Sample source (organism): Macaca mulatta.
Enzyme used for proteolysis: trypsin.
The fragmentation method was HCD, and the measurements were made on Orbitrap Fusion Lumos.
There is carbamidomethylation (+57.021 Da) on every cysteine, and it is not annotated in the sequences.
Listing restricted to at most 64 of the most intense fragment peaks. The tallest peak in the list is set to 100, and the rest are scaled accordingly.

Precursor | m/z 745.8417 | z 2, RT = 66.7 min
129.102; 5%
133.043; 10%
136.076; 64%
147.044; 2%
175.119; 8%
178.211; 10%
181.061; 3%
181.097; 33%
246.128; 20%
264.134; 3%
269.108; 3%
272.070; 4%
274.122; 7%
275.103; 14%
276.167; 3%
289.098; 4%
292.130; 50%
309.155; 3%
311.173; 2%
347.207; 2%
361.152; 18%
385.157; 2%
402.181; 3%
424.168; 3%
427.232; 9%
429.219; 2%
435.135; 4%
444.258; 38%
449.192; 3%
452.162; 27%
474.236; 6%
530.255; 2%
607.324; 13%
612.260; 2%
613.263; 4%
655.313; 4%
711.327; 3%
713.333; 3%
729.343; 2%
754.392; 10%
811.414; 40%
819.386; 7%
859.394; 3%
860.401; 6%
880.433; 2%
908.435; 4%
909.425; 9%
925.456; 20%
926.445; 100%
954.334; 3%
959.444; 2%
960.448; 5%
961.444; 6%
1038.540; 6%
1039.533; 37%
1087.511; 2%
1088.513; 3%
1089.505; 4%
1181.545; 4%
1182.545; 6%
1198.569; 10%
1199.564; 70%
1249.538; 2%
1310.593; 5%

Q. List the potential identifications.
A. YQCIN[Deamidated]GFYPATR (99%)

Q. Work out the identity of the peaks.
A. 133.043 [Imm-C(cam)], 136.076 [Imm-Y], 175.119 [y1], 264.134 [a2], 274.122 [b2-H2O], 275.103 [b2-NH3], 276.167 [y2], 289.098 [internal QC], 292.130 [b2], 347.207 [y3], 402.181 [internal QCI], 424.168 [a3], 427.232 [y4-NH3], 435.135 [b3-NH3], 444.258 [y4], 452.162 [b3], 607.324 [y5], 655.313 [y11-H2O 2+], 754.392 [y6], 811.414 [y7], 908.435 [y8-H2O], 909.425 [y8-NH3], 926.445 [y8], 1039.533 [y9], 1181.545 [y10-H2O], 1182.545 [y10-NH3], 1199.564 [y10], 1310.593 [y11-NH3]

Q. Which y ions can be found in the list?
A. y1, y2, y3, y4, y5, y6, y7, y8, y9 and y10.

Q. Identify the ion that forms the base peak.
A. Ion y8 is the peak at m/z 926.445: the last 8 residues (NGFYPATR), charge 1+.

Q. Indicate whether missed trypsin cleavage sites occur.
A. Count: 0.

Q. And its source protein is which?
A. Complement factor H (CFH, H9H3P6), residues 292 to 303; it is shared, with other genes numbering 2.